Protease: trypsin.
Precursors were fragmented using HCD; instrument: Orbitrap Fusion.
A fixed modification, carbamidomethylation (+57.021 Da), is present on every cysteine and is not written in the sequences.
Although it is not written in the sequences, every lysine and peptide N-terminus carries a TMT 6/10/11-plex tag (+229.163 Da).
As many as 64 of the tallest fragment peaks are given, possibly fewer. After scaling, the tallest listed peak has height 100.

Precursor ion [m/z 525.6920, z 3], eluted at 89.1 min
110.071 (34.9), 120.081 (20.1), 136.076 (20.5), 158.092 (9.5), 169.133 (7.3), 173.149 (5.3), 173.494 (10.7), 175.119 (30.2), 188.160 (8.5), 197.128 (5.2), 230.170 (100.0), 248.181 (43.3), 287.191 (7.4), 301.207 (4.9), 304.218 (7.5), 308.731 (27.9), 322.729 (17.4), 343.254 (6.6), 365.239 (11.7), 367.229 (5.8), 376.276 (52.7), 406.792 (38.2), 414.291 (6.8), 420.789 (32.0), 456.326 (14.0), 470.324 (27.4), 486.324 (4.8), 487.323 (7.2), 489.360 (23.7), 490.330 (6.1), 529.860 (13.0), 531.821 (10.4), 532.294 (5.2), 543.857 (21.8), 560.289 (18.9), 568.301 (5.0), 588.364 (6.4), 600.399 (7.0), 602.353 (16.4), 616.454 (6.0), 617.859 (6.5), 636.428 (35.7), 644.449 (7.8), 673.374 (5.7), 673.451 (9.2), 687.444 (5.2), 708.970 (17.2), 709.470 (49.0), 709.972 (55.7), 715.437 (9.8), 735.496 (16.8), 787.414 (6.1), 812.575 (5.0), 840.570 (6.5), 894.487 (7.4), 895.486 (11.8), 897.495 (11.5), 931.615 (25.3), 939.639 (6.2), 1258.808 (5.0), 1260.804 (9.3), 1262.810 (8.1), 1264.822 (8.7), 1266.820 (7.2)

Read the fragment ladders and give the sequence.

The precursor at m/z 525.6920 with charge 3+ has a neutral mass of 1574.054 Da.

y series, read from the C-terminus, beginning at water plus a proton (19.018):
y1 376.276: +357.258 = K(+229.16)
y2 489.360: +113.084 = L/I
y3 636.428: +147.068 = F
y4 735.496: +99.068 = V
y6 931.615: +196.119 = possibly P + V
What remains between the final y ion and the whole peptide (MH+)? 643.45 = possibly G + K(+229.16), after taking off the terminal +229.16

Take a proton (1.007) as the start and read the b series from the N-terminus:
b1 287.191: +286.184 = G with the terminal +229.16
b2 644.449: +357.258 = K(+229.16)
b4 840.570: +196.121 = possibly P + V
b5 939.639: +99.069 = V
Remaining mass between the last b ion and MH+ - H2O: 617.41 = a stretch that the mass alone does not identify

Together the steps give GK[gap 196.121]VFLK, with each open stretch written as its mass. I and L are not distinguished.

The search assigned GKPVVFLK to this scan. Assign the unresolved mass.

Gap 196.121 -> PV (196.121)
Total: 1574.053 Da calculated, 1574.054 Da from the precursor.

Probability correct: 99%
Assigned peaks: 230.170 = tag ion; 376.276 = y1; 636.428 = y3; 420.789 = b4++; 470.324 = b5++; 931.615 = y6; 489.360 = y2; 543.857 = b6++; 120.081 = imm F; 322.729 = b2++; 735.496 = y4; 644.449 = b2; 287.191 = b1; 600.399 = b7++; 840.570 = b4; 939.639 = b5; 616.454 = a2; 812.575 = a4